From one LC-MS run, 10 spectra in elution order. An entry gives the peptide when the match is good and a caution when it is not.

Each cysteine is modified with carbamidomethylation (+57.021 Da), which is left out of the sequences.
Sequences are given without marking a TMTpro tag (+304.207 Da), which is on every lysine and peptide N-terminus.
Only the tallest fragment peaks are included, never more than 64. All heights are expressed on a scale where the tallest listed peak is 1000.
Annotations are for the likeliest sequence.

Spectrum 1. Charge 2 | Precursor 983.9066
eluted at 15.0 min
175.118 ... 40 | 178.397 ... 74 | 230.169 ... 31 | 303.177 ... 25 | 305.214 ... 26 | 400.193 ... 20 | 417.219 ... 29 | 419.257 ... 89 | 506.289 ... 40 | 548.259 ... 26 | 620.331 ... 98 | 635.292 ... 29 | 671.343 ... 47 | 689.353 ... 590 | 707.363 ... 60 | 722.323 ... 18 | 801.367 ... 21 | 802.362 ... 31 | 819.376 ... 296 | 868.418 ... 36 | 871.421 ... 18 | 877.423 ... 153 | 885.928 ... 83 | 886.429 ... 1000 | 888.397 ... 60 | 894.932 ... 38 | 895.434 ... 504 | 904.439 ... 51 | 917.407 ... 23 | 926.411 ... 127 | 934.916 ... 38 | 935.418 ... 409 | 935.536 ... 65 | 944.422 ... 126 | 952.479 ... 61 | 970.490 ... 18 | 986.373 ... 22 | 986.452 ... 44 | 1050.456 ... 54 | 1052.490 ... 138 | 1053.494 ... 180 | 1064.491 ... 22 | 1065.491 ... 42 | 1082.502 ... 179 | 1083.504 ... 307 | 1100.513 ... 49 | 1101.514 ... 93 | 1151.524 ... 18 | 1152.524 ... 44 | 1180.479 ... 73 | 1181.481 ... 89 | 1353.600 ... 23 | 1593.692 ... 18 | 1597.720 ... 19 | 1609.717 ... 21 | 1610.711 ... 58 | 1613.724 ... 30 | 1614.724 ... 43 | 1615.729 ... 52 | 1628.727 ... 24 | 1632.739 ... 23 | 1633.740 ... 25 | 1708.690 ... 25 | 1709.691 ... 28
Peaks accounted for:
y1	175.118
y2	303.177
cleaved tag	305.214
y3-NH3	400.193
y3	417.219
b1	419.257
b2	506.289
y4	548.259
b3	620.331
y5	635.292
b4-H3PO4	689.353
y6	722.323
y7-H2O	801.367
y7	819.376
y8-H3PO4	888.397
precursor-H3PO4^2	934.916
y8	986.373
b7-H3PO4	1050.456
y10-H3PO4	1082.502
y10	1180.479
y10 isotope	1181.481
Candidate sequences:
#1 NSNS[Phospho]PPS[Phospho]PSSMNQR (confidence 99%)

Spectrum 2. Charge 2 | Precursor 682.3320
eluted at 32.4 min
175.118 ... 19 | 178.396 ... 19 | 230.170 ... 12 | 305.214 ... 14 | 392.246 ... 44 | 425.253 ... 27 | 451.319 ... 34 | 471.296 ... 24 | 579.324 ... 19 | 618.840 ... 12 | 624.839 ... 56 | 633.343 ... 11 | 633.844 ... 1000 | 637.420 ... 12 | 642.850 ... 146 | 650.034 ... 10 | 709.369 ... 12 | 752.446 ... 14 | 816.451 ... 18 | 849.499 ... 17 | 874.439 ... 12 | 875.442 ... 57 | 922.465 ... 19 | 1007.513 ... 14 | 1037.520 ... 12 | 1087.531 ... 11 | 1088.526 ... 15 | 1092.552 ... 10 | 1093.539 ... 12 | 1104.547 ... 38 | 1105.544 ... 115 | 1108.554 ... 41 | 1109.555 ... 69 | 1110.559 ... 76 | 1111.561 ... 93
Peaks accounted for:
y1	175.118
cleaved tag	305.214
b1	392.246
b2-H2O	471.296
y5	579.324
precursor-H3PO4^2	633.343
y8-H3PO4	874.439
Candidate sequences:
#1 SPS[Phospho]ESFIGR (confidence 70%)
#2 S[Phospho]PSESFIGR (confidence 15%)
Localization is not certain.

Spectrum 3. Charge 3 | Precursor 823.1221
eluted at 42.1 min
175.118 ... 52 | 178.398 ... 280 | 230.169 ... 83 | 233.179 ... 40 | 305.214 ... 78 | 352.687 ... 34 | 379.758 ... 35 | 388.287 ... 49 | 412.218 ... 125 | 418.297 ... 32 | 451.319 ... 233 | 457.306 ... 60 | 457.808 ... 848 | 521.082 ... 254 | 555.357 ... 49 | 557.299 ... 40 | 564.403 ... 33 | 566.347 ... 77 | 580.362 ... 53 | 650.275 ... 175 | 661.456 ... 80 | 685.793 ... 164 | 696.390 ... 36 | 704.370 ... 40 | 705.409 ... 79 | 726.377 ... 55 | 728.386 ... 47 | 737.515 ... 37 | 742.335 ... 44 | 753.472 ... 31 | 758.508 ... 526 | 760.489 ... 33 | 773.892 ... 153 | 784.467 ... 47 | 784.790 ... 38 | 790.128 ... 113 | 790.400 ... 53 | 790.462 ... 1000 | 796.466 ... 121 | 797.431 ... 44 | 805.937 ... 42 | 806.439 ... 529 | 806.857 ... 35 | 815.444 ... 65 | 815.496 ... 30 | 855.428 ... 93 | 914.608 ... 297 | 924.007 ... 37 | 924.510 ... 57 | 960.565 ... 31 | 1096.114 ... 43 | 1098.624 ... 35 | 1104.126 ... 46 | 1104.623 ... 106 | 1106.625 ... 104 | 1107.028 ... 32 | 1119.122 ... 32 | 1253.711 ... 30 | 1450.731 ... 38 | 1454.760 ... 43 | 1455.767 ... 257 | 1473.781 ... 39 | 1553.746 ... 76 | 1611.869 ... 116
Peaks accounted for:
cleaved tag	305.214
y4^2	379.758
y1	451.319
b4-H3PO4^2	555.357
y2	564.403
y3	661.456
b8-H3PO4^2	705.409
y4	758.508
precursor-H3PO4^3	790.462
b10-H3PO4^2	806.439
b10^2	855.428
y6	960.565
b10-H3PO4	1611.869
Candidate sequences:
#1 RKFS[Phospho]AGGDSDPPLK (confidence 90%)

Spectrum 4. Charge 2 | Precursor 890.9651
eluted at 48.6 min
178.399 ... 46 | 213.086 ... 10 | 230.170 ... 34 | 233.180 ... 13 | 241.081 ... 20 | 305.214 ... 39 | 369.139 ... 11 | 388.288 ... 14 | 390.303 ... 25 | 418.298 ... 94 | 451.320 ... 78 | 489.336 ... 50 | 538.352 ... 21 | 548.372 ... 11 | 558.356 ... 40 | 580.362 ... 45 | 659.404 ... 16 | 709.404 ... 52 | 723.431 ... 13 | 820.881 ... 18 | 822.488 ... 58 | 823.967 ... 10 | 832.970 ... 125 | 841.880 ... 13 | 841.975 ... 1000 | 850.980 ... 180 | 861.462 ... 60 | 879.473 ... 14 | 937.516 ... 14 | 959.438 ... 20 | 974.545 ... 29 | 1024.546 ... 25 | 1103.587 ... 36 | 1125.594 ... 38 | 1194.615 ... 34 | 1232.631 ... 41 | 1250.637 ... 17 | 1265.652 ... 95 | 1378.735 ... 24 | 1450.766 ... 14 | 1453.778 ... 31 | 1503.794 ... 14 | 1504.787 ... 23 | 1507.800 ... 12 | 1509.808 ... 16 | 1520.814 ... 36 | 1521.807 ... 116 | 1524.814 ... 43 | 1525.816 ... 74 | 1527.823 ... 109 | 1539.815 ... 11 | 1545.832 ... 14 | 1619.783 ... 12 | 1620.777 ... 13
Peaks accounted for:
cleaved tag	305.214
a1	390.303
b1	418.298
y1	451.320
b2	489.336
b3-H3PO4	558.356
y2	580.362
b4-H3PO4	659.404
y3	709.404
y4	822.488
precursor-H3PO4^2	841.975
b6-H3PO4	861.462
y5	937.516
b6	959.438
b7-H3PO4	974.545
y6	1024.546
b8-H3PO4	1103.587
y7	1125.594
y8-H3PO4	1194.615
b9-H3PO4	1232.631
y9-H3PO4	1265.652
Candidate sequences:
#1 LAS[Phospho]TSDIEEK (confidence 98%)

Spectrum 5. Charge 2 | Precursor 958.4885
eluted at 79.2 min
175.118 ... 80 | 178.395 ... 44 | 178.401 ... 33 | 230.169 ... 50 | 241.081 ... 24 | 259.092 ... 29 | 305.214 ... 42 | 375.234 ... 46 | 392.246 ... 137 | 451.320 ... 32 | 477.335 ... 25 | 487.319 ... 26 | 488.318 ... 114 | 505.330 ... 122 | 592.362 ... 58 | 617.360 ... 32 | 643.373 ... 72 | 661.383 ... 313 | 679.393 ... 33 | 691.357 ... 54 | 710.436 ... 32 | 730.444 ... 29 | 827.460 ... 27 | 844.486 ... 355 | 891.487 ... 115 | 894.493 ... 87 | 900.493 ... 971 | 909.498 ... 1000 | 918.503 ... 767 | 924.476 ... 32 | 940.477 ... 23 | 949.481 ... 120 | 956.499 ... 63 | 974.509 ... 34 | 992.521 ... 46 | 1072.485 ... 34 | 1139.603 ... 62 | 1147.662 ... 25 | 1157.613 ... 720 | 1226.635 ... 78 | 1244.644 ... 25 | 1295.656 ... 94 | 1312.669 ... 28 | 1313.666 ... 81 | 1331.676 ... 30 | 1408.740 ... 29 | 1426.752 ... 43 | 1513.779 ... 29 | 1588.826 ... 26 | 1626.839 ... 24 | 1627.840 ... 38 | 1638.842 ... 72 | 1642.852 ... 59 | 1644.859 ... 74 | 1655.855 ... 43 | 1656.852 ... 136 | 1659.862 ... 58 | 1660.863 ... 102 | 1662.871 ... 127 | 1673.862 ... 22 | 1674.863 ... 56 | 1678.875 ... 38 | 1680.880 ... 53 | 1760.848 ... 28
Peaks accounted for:
y1	175.118
cleaved tag	305.214
y3	375.234
b1	392.246
a2	477.335
b2-H2O	487.319
y4	488.318
b2	505.330
b3	592.362
y5	617.360
b4-H3PO4	661.383
y6	730.444
y7-NH3	827.460
y7	844.486
precursor-H3PO4^2	909.498
precursor-H2O^2	949.481
b7-H3PO4	974.509
b7	1072.485
y10-H2O	1139.603
y10	1157.613
y11-H3PO4	1226.635
y12-H3PO4	1313.666
y13-H3PO4	1426.752
Candidate sequences:
#1 SLSS[Phospho]PTDNLELSLR (confidence 98%)

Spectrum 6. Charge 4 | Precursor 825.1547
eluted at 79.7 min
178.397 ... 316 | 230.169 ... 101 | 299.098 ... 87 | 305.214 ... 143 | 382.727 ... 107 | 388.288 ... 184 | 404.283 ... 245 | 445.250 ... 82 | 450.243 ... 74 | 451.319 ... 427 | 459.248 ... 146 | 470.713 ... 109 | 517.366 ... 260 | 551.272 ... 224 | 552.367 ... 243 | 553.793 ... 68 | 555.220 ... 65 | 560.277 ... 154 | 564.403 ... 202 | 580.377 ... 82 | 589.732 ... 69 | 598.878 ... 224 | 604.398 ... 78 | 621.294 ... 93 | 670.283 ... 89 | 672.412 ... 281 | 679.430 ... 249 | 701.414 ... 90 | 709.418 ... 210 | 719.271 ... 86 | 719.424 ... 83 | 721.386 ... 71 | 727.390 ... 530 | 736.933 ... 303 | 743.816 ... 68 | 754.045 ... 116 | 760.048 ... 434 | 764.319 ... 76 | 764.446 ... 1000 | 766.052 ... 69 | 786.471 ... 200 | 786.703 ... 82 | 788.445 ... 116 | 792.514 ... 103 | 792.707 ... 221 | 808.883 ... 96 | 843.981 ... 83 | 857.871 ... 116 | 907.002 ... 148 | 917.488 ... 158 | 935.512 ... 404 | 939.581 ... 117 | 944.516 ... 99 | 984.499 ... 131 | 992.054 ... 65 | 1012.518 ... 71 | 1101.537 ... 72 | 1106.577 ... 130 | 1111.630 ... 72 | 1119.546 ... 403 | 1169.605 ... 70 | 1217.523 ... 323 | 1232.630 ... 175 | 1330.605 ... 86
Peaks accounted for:
cleaved tag	305.214
y4^2	382.727
b1	404.283
y1	451.319
b2	517.366
y2	552.367
internal FK	580.377
y5^2	598.878
b3	604.398
y6^2	672.412
b4-H2O	701.414
internal EFK	709.418
b4	719.424
y7^2	736.933
y4	764.446
y8^2	786.471
b5-H3PO4	788.445
y9^2	843.981
y11-H3PO4^2	907.002
b6-H3PO4	917.488
y12-H3PO4^2	935.512
y12^2	984.499
y13-H3PO4^2	992.054
b8-H3PO4	1119.546
b8	1217.523
b9-H3PO4	1232.630
b9	1330.605
Candidate sequences:
#1 VISDS[Phospho]ESDIGGS[Phospho]DVEFKPDTK (confidence 98%)

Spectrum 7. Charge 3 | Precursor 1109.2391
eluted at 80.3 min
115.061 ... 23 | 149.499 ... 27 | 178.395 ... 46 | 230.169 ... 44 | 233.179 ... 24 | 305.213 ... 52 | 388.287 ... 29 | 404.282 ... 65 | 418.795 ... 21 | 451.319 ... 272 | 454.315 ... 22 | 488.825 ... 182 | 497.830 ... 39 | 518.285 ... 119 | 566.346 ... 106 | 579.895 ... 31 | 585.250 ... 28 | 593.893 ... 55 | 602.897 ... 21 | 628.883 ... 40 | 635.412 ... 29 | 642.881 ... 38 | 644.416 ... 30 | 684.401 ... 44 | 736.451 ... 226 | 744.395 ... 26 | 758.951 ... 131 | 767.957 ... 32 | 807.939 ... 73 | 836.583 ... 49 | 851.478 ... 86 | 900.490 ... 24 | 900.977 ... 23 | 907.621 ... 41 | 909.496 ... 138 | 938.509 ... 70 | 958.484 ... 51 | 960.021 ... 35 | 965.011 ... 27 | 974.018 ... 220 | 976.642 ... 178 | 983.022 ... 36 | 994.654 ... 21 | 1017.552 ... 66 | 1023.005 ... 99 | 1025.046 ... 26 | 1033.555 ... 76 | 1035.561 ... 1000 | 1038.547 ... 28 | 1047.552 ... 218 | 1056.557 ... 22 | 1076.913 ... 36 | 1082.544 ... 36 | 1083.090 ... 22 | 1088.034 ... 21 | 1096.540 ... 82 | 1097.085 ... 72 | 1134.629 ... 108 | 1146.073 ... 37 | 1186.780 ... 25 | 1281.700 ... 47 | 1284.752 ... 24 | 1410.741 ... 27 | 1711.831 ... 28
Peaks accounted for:
cleaved tag	305.213
b1	404.282
b2^2	418.795
y1	451.319
b3^2	454.315
b4-H3PO4^2	488.825
y7^2	518.285
y2	566.346
internal PSDGLD	585.250
b6-H3PO4^2	593.893
b6^2	642.881
b7-H3PO4^2	644.416
b7-H2O^2	684.401
y4	736.451
b9-H3PO4^2	758.951
b9^2	807.939
b2	836.583
y5	851.478
b11^2	900.977
b3	907.621
b12-H3PO4^2	909.496
y6	938.509
b12^2	958.484
b13-H3PO4^2	974.018
b4-H3PO4	976.642
y7-H2O	1017.552
b13^2	1023.005
y7	1035.561
b14-H3PO4^2	1047.552
b14-NH3^2	1088.034
b14^2	1096.540
b15-H3PO4^2	1097.085
y8	1134.629
b15^2	1146.073
b6-H3PO4	1186.780
y9	1281.700
b6	1284.752
y10	1410.741
y13	1711.831
Candidate sequences:
#1 VKAS[Phospho]PITNDGEDEFVPSDGLDK (confidence 99%)

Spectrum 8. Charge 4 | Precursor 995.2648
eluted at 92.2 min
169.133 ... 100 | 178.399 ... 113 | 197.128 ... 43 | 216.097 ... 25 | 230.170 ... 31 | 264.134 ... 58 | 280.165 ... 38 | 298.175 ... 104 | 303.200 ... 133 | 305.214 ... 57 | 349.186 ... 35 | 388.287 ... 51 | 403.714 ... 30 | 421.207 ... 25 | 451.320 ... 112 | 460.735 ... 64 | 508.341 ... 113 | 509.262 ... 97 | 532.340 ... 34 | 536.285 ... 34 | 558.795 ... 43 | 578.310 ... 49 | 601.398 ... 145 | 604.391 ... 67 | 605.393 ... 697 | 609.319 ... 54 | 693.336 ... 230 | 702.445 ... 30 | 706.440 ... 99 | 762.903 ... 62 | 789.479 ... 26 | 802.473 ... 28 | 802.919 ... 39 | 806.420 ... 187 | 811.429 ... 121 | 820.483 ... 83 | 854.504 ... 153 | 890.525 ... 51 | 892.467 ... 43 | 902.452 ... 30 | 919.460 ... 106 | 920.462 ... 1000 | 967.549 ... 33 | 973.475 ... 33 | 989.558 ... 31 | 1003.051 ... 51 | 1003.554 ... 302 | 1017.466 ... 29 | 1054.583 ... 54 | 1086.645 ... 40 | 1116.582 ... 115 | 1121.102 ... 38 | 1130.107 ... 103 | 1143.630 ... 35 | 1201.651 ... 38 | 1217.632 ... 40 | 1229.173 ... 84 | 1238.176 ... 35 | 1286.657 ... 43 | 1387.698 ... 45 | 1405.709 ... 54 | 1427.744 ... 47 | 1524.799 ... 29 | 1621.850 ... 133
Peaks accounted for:
internal PV-CO	169.133
internal PV	197.128
internal NT	216.097
internal PVT-H2O	280.165
internal PVT	298.175
y3^2	303.200
cleaved tag	305.214
internal PPPE	421.207
y1	451.320
y2	508.341
b3	578.310
internal PAK	601.398
y3	605.393
b4	693.336
internal TPAK	702.445
y4	706.440
y11^2	762.903
y5-H2O	802.473
y12-NH3^2	802.919
b5	806.420
y12^2	811.429
y5	820.483
a6	892.467
b6-H2O	902.452
b6	920.462
y6	967.549
b14^2	1003.554
y7	1054.583
b8	1116.582
b17-H3PO4^2	1130.107
y8	1201.651
b9	1217.632
y18-H3PO4^2	1238.176
b10-H2O	1286.657
b11-H2O	1387.698
b11	1405.709
y10	1427.744
y11	1524.799
y12	1621.850
Candidate sequences:
#1 GTDDLNPVTSTPAKPSS[Phospho]PPPEFSFNTPGK (confidence 75%)
#2 GTDDLNPVTSTPAKPS[Phospho]SPPPEFSFNTPGK (confidence 20%)
Localization is not certain.

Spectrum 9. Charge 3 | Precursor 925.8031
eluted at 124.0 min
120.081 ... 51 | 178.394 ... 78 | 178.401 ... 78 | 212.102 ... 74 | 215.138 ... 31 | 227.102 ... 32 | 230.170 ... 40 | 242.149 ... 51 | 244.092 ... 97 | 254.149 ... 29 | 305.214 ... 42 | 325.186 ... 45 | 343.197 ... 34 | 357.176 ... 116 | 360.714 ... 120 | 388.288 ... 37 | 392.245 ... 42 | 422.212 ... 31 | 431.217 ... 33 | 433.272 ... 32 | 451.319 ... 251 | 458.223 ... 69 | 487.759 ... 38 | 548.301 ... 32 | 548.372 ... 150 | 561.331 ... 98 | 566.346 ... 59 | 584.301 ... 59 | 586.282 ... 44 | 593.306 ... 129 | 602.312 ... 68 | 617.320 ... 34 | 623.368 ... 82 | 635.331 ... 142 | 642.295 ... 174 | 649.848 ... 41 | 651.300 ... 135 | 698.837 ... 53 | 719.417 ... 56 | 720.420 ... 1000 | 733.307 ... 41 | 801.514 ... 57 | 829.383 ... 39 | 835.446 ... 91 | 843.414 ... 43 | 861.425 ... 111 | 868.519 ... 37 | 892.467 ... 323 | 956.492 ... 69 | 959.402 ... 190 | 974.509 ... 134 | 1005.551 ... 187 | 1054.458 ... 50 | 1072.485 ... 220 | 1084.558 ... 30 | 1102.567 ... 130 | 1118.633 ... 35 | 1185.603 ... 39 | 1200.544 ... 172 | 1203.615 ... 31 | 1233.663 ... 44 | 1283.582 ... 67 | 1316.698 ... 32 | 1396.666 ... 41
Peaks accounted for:
internal TL	215.138
internal PE	227.102
internal LQ	242.149
internal QD	244.092
cleaved tag	305.214
internal LQT-H2O	325.186
internal LQT	343.197
internal LQD	357.176
y4^2	360.714
b1	392.245
y1	451.319
internal TLQD	458.223
b3-H2O	548.301
y2	566.346
y3	623.368
b4-H3PO4	635.331
y4	720.420
b4	733.307
y5	835.446
b6-H3PO4	861.425
y6	892.467
b6	959.402
b7-H3PO4	974.509
y7	1005.551
b7	1072.485
b8-H3PO4	1102.567
y8	1118.633
b8	1200.544
b9-H3PO4	1203.615
y9	1233.663
b9-H2O	1283.582
b10-H3PO4	1316.698
b10-H2O	1396.666
Candidate sequences:
#1 SSSS[Phospho]PELQTLQDILGDPGDK (confidence 60%)
#2 SSS[Phospho]SPELQTLQDILGDPGDK (confidence 25%)
#3 SS[Phospho]SSPELQTLQDILGDPGDK (confidence 15%)
Localization is not certain.

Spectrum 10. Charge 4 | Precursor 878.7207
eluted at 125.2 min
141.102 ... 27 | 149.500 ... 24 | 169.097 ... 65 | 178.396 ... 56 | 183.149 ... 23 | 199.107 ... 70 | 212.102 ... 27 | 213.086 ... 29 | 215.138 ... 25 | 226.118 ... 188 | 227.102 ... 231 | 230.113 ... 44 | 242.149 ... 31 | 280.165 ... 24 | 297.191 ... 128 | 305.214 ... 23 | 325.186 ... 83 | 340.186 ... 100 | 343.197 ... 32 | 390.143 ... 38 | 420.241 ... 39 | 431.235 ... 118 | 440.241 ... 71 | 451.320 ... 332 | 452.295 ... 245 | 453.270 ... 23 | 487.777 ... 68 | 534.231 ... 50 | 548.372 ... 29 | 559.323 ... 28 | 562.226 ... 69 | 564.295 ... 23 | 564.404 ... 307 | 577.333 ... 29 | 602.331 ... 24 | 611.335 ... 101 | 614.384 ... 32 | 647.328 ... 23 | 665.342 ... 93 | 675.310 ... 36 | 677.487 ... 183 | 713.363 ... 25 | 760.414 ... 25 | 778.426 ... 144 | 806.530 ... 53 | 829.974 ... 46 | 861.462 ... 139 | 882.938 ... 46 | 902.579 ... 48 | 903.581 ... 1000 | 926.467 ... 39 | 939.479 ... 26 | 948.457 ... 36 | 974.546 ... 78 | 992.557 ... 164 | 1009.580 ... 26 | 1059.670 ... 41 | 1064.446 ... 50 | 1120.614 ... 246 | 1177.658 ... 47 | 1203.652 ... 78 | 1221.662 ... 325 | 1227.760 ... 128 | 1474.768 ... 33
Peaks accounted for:
internal PA-CO	141.102
internal PA	169.097
internal TP	199.107
internal QT-H2O	212.102
internal TL	215.138
internal QP	226.118
internal PE	227.102
internal QT	230.113
internal LQ	242.149
cleaved tag	305.214
internal PAGV	325.186
internal PEI	340.186
internal TLQ	343.197
internal CTQ	390.143
b1	420.241
y1	451.320
y5^2	452.295
internal PEIL	453.270
internal PSS[Phospho]PI	562.226
b3	564.295
y2	564.404
y9^2	614.384
b4-H2O	647.328
b4	665.342
internal PSS[Phospho]PIL	675.310
y3	677.487
internal PILCTQ	713.363
b5-H2O	760.414
b5	778.426
y4	806.530
b6-H2O	861.462
y5	903.581
b7-H2O	974.546
b7	992.557
y7	1059.670
b8	1120.614
b9-H2O	1203.652
b9	1221.662
y9	1227.760
Candidate sequences:
#1 DGSTLTLQTPSS[Phospho]PILCTQPAGVPEILK (confidence 75%)
#2 DGSTLTLQTPS[Phospho]SPILCTQPAGVPEILK (confidence 20%)
Localization is not certain.

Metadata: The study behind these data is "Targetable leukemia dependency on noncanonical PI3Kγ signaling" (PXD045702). The sample derives from Homo sapiens. Sample conditions: extract: phosphopeptide enrichment (Fe-NTA). Enzymatic digestion was performed using trypsin. Peptides were fragmented with HCD and the spectra were recorded on Orbitrap Fusion Lumos.